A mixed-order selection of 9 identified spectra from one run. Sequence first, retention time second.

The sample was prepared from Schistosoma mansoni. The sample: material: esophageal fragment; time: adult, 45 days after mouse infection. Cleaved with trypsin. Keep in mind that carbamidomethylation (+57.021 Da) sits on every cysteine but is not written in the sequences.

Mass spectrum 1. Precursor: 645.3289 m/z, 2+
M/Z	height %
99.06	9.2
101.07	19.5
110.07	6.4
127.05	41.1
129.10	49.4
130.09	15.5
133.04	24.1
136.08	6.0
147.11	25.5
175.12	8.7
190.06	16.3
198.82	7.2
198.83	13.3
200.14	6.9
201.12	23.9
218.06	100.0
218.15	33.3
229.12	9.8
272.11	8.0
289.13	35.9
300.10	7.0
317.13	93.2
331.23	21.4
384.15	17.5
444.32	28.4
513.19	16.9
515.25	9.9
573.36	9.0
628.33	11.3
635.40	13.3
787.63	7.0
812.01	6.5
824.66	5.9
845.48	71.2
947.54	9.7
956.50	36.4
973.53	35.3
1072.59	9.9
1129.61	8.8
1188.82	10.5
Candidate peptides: {"CGVQSNAELLAK": "99%"}
Explained peaks: immonium Q at 101.07, y1-H2O at 129.10, y1-NH3 at 130.09, a1 at 133.04, y1 at 147.11, a2 at 190.06, y2-H2O at 200.14, y2-NH3 at 201.12, b2 at 218.06, y2 at 218.15, a3 at 289.13, b3 at 317.13, y3 at 331.23, y4 at 444.32, y5 at 573.36, y8 at 845.48, y9-NH3 at 956.50, y9 at 973.53, y10 at 1072.59, y11 at 1129.61
Recorded at 34.6 min

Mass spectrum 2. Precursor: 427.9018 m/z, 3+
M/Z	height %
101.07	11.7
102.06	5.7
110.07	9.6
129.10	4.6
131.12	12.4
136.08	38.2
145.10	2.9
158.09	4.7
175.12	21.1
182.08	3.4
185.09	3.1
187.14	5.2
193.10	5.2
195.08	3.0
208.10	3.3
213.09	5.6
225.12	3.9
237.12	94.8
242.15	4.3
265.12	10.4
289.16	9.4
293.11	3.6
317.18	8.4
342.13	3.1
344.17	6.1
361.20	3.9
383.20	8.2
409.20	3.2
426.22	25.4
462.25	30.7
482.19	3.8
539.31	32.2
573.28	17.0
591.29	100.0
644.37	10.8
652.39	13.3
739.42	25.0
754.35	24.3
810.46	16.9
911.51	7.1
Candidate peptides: {"LQETASILHNR": "99%"}
Explained peaks: immonium Q at 101.07, immonium E at 102.06, immonium H at 110.07, y1-NH3 at 158.09, y1 at 175.12, b2-NH3 at 225.12, b2 at 242.15, y2 at 289.16, y3-NH3 at 409.20, y3 at 426.22, y4 at 539.31, y5 at 652.39, y6 at 739.42, y7 at 810.46, y8 at 911.51
Recorded at 30.1 min

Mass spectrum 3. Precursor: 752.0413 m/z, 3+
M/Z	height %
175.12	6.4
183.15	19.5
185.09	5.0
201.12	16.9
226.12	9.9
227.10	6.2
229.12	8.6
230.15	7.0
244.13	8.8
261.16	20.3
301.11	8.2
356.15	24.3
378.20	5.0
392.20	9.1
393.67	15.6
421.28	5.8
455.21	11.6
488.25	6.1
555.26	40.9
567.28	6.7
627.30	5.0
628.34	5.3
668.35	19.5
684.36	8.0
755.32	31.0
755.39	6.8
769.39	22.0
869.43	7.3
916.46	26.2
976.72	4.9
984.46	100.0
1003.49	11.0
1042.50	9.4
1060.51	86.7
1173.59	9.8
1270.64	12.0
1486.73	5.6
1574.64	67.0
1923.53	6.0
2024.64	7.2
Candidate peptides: {"KTPEEVANDPLGSFTLYMNK": "99%"}
Explained peaks: internal EV-CO at 201.12, internal PE at 227.10, internal EV at 229.12, b2 at 230.15, y2-NH3 at 244.13, y2 at 261.16, internal AND at 301.11, internal PEE at 356.15, b7 2+ at 378.20, y3 at 392.20, internal PEEV at 455.21, y4 at 555.26, b5-H2O at 567.28, y5 at 668.35, b6 at 684.36, b7 at 755.39, y6 at 769.39, b8 at 869.43, y7 at 916.46, b9 at 984.46, y8 at 1003.49, y9-H2O at 1042.50, y9 at 1060.51, y10 at 1173.59, y11 at 1270.64
Recorded at 62.0 min

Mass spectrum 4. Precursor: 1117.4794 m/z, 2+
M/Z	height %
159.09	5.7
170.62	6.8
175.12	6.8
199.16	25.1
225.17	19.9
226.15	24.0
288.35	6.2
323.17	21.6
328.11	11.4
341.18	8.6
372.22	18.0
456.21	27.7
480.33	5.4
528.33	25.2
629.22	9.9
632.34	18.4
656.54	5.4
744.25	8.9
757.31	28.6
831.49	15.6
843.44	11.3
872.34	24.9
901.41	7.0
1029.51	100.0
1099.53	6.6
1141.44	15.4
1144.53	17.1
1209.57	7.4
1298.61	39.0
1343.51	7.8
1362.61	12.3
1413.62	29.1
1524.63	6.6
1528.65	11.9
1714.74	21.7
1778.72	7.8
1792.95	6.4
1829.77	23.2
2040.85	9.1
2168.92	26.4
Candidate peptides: {"KPDDWDDAM[Oxidation]DGEWERPQK": "99%"}
Explained peaks: immonium W at 159.09, b2 at 226.15, b3-H2O at 323.17, internal PDD at 328.11, b3 at 341.18, y3 at 372.22, b4 at 456.21, y4 at 528.33, internal PDDWD at 629.22, internal PDDWDD at 744.25, b6 at 757.31, y6 at 843.44, b7 at 872.34, y8 at 1029.51, b10-CH4SO at 1141.44, y9 at 1144.53, y11-CH4SO at 1298.61, y11 at 1362.61, y14-CH4SO at 1714.74, y14 at 1778.72, y15-CH4SO at 1829.77
Recorded at 37.1 min

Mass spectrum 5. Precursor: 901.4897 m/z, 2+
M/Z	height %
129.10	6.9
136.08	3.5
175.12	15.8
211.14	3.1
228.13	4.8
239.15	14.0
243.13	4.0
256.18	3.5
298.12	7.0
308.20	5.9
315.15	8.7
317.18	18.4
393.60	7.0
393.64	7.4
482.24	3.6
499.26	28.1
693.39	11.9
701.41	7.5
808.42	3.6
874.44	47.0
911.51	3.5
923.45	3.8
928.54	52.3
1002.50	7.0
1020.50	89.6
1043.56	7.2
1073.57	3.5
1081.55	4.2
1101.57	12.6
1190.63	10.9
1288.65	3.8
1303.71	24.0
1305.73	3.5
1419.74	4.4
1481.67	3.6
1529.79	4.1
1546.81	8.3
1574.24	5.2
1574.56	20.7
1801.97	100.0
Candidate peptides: {"VRQDLFDQVWINLR": "99%"}
Explained peaks: y1 at 175.12, internal QV at 228.13, b2-NH3 at 239.15, b2 at 256.18, b4-NH3 at 482.24, b4 at 499.26, y5 at 701.41, b7 at 874.44, y7-NH3 at 911.51, y7 at 928.54, b8 at 1002.50, y8 at 1043.56, a9 at 1073.57, b9 at 1101.57, y9 at 1190.63, y10 at 1303.71, y12-NH3 at 1529.79, y12 at 1546.81, p at 1801.97
Recorded at 69.6 min

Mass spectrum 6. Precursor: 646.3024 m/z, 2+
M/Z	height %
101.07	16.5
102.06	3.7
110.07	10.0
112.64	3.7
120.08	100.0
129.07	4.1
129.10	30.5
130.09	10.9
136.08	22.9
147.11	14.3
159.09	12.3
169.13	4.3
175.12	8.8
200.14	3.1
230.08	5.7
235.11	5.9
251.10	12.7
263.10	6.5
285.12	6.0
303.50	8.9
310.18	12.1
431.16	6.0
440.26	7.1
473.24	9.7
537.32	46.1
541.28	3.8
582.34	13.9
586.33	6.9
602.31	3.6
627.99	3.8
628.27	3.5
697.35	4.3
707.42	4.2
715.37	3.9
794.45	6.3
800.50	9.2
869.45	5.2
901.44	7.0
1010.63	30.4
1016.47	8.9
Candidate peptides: {"GAFDWELYYK": "99%"}
Explained peaks: a2 at 101.07, immonium E at 102.06, immonium F at 120.08, b2 at 129.07, y1-H2O at 129.10, y1-NH3 at 130.09, immonium Y at 136.08, y1 at 147.11, immonium W at 159.09, internal FD-CO at 235.11, internal FD at 263.10, y2 at 310.18, internal DWE at 431.16, y3 at 473.24, y4 at 586.33, y5-H2O at 697.35, y5 at 715.37, y6 at 901.44, y7 at 1016.47
Recorded at 63.8 min

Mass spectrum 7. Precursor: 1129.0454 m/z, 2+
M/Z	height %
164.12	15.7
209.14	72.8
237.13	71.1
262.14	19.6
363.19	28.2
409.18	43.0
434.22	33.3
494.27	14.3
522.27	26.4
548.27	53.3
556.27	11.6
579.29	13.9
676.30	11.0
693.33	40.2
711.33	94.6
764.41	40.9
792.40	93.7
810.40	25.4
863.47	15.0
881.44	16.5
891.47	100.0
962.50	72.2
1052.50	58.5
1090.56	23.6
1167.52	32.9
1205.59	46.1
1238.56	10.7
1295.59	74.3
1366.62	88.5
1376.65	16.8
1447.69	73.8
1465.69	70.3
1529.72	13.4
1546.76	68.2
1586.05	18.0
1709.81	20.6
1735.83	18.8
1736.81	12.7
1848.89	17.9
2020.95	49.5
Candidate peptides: {"HVGDLGNVVAGADGNAVYNATDK": "99%"}
Explained peaks: a2 at 209.14, b2 at 237.13, y2 at 262.14, y3 at 363.19, b4 at 409.18, y4 at 434.22, a5 at 494.27, b5 at 522.27, y5 at 548.27, b6 at 579.29, b7-NH3 at 676.30, b7 at 693.33, y6 at 711.33, a8 at 764.41, b8 at 792.40, y7 at 810.40, a9 at 863.47, y8 at 881.44, b9 at 891.47, b10 at 962.50, y10 at 1052.50, b12 at 1090.56, y11 at 1167.52, b13 at 1205.59, y12 at 1238.56, y13 at 1295.59, y14 at 1366.62, b15 at 1376.65, b16 at 1447.69, y15 at 1465.69, b17 at 1546.76, b18 at 1709.81, y18 at 1735.83, y21 at 2020.95
Recorded at 46.8 min

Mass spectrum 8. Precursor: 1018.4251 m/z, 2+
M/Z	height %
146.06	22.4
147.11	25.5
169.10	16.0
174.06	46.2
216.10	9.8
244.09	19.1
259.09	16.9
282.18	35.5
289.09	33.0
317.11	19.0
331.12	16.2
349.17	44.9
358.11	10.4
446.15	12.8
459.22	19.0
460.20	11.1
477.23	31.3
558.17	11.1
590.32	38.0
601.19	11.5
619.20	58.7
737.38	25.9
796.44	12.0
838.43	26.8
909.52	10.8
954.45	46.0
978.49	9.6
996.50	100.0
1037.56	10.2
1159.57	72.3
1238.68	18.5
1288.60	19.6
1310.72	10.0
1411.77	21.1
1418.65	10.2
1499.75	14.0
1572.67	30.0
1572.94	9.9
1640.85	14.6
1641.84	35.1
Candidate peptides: {"[Acetyl]-MDSNEEEYGTTFLQSDK": "99%"}
Explained peaks: a1 at 146.06, y1 at 147.11, b1 at 174.06, internal QS at 216.10, internal NE at 244.09, internal EE at 259.09, b2 at 289.09, internal DSN at 317.11, internal SNE at 331.12, y3 at 349.17, b3-H2O at 358.11, internal DSNE at 446.15, y4-H2O at 459.22, y4-NH3 at 460.20, y4 at 477.23, y5 at 590.32, b5-H2O at 601.19, b5 at 619.20, y6 at 737.38, y7 at 838.43, y9-H2O at 978.49, y9 at 996.50, y10 at 1159.57, y11 at 1288.60
Recorded at 64.2 min

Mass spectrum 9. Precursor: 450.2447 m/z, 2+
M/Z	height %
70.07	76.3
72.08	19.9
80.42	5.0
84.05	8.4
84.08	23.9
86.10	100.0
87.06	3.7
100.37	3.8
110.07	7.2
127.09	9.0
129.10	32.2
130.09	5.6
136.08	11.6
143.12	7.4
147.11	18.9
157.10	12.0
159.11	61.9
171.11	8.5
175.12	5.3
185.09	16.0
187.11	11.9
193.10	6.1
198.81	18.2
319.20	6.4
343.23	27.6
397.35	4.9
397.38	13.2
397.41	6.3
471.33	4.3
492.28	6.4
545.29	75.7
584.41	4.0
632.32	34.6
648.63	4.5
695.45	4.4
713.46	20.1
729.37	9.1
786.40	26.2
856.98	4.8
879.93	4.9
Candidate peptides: {"LGPSPETAK": "99%"}
Explained peaks: immonium P at 70.07, immonium E-H2O at 84.05, immonium K-NH3 at 84.08, immonium L/I at 86.10, y1-H2O at 129.10, y1-NH3 at 130.09, a2 at 143.12, y1 at 147.11, internal PS-CO at 157.10, b2 at 171.11, internal PS at 185.09, y3 at 319.20, y5 at 545.29, y6 at 632.32, y7 at 729.37, y8 at 786.40
Recorded at 22.2 min